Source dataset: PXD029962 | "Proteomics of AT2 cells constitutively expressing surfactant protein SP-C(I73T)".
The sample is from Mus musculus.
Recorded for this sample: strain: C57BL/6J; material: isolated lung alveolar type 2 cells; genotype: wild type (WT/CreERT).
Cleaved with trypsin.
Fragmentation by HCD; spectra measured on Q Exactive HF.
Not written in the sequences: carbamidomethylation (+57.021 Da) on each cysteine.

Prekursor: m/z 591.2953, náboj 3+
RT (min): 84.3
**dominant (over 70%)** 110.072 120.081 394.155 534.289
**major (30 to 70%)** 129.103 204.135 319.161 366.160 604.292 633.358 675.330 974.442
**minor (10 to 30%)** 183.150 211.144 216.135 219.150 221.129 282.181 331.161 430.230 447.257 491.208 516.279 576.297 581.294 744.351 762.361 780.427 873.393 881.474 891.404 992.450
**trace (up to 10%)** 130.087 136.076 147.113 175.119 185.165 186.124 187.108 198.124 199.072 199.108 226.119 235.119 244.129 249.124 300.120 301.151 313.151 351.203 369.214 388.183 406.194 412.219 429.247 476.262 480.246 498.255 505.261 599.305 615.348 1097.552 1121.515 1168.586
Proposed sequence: KKPYECGECGRIFK
Reliability: 0.65
Other possibilities: nothing close
Measured neutral mass: 1770.864 Da
Ions assigned:
147.113	y1 +K
204.135	y3^2 +IF
282.181	y4^2 +R
780.427	y6 +CG
129.103	b2^2 +KK
992.450	b8
130.087	y1-NH3
974.442	b8-H2O
120.081	immonium F
136.076	immonium Y